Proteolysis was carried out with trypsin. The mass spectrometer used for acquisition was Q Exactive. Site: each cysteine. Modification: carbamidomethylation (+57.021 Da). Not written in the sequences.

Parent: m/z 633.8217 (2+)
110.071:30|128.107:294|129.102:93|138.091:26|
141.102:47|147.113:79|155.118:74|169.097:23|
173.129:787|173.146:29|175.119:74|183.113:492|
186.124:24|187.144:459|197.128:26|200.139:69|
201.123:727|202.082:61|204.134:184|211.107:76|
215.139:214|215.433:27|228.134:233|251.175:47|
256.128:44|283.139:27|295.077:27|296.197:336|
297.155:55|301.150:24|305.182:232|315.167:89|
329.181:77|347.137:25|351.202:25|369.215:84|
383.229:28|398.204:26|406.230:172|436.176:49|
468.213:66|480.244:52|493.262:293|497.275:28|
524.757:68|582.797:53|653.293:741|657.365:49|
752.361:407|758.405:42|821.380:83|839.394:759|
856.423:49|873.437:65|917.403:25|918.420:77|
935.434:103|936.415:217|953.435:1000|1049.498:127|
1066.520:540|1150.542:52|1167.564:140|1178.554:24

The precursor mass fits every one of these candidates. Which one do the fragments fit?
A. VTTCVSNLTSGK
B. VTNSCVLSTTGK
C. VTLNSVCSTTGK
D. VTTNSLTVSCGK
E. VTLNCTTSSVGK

C: VTLNSVCSTTGK.

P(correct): 0.99
Peak labels: 129.10 is y1-H2O, 147.11 is y1, 173.13 is a2, 183.11 is b2-H2O, 186.12 is y2-H2O, 187.14 is int(TL-CO), 197.13 is int(TL-H2O), 200.14 is int(LN-CO), 201.12 is b2, 202.08 is int(NS), 204.13 is y2, 215.14 is int(TL), 228.13 is int(LN), 283.14 is int(NSV-H2O), 296.20 is b3-H2O, 297.16 is int(LNS-H2O), 301.15 is int(NSV), 305.18 is y3, 315.17 is int(LNS), 329.18 is int(TLN), 347.14 is int(SVC), 406.23 is y4, 468.21 is y9-H2O^2, 493.26 is y5, 497.28 is b5-H2O, 524.76 is y10-H2O^2, 653.29 is y6, 752.36 is y7, 821.38 is y8-H2O, 839.39 is y8, 935.43 is y9-H2O, 936.42 is y9-NH3, 953.44 is y9, 1049.50 is y10-NH3, 1066.52 is y10, 1150.54 is y11-NH3, 1167.56 is y11